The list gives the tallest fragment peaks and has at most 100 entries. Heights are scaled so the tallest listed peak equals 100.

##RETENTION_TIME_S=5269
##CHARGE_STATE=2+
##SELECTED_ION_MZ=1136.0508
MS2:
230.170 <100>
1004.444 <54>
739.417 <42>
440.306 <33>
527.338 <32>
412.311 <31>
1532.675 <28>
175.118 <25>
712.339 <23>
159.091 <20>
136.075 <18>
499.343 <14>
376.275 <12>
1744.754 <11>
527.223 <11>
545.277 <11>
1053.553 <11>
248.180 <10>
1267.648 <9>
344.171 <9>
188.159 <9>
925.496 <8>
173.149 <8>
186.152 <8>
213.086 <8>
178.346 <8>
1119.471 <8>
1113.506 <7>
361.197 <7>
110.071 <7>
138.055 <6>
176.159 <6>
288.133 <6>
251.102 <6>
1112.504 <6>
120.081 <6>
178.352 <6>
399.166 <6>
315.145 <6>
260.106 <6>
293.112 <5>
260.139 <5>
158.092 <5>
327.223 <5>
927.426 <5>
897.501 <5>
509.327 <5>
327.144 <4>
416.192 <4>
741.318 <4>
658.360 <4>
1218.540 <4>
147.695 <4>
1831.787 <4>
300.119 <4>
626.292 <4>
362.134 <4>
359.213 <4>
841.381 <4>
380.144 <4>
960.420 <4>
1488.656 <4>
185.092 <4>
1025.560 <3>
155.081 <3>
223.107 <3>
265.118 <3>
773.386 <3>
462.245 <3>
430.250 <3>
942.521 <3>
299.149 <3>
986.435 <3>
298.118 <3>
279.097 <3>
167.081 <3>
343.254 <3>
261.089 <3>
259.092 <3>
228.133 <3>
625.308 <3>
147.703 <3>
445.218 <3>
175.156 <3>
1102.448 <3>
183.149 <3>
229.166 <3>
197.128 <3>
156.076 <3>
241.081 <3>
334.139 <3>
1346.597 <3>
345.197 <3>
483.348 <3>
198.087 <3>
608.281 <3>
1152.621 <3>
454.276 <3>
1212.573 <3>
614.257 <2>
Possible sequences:
1. [TMT6plex]-PLSPDWQVDYESYTWR	0.99
Modifications: a TMT 6/10/11-plex tag on the N-terminus | Chemical formula: C103[13C]4H148N23[15N]O31 | Precursor mass error: +1.0 ppm | Bond coverage: 14 of 15 | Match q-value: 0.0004 | Precursor neutral mass: 2270.087 Da | Cleavage: one end was not made by the enzyme | Stretches of unproven order: P4-D5
Ion assignments:
y1 +R	175.118
y2 +W	361.197
y3 +T	462.245
y4 +Y	625.308
y5 +S	712.339
y6 +E	841.381
y7 +Y	1004.444
y8 +D	1119.471
y9 +V	1218.540
y10 +Q	1346.597
y11 +W	1532.675
y13 +PD	1744.754
y14 +S	1831.787
b1 +[TMT6plex]-P	327.223
b2 +L	440.306
b3 +S	527.338
b5 +PD	739.417
b6 +W	925.496
b7 +Q	1053.553
b8 +V	1152.621
b9 +D	1267.648
y1-NH3	158.092
y2-NH3	344.171
y3-NH3	445.218
y4-NH3	608.281
y7-H2O	986.435
y8-NH3	1102.448
b3-H2O	509.327
a2	412.311
a3	499.343
a6	897.501
a7	1025.560
int SP-H2O	167.081
int SP	185.092
int PD	213.086
int SY-CO	223.107
int QV	228.133
int SY	251.102
int TW-CO	260.139
int YT	265.118
int DY	279.097
int TW	288.133
int YE	293.112
int SPD	300.119
int WQ	315.145
int YES-H2O	362.134
int YES	380.144
int PDW	399.166
int PDWQ	527.223
int PDWQV	626.292
int PDWQVD	741.318
Imm-Y	136.075
Imm-W	159.091
whole tag	230.170

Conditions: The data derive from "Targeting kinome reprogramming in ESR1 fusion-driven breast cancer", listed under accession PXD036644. The study's record names Homo sapiens and Mus musculus. The sample: material: patient-derived xenograft tumor; clinical group: ER-positive breast cancer; fraction: 04. Proteolysis was carried out with trypsin. The instrument in this experiment was LTQ Orbitrap; ions were fragmented by HCD.